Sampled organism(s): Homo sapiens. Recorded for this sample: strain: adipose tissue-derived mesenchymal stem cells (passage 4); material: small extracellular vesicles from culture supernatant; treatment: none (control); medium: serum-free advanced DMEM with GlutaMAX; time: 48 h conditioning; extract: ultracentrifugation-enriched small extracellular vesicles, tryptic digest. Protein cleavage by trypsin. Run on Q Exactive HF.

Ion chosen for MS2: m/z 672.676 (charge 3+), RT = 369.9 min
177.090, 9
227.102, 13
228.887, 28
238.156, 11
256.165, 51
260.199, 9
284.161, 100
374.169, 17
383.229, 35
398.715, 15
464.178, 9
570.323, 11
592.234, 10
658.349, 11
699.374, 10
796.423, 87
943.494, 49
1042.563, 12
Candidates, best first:
  (fo)-VGVVQFSNDVFPEFYLK: high, 90%
Modified residues: formylation on the N-terminus
Elemental formula: C97H138N20O27
Explained intensity: 88%
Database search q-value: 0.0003
Protein match: Collagen alpha-3(VI) chain (COL6A3, P12111)
Protein's organism: Homo sapiens
Neutral mass: 2015.006 Da
Stretches of unproven order: V1-V3, Q5-F6, S7-D9, F14-Y15, L16-K17
Fragment matches:
177.090, 9 (none)
227.102, 13 (internal PE)
228.887, 28 (none)
238.156, 11 (none)
256.165, 51 (a3)
260.199, 9 (y2)
284.161, 100 (b3)
374.169, 17 (internal FPE)
383.229, 35 (b4)
398.715, 15 (y6++)
464.178, 9 (internal FSND)
570.323, 11 (y4)
592.234, 10 (none)
658.349, 11 (b6)
699.374, 10 (y5)
796.423, 87 (y6)
943.494, 49 (y7)
1042.563, 12 (y8)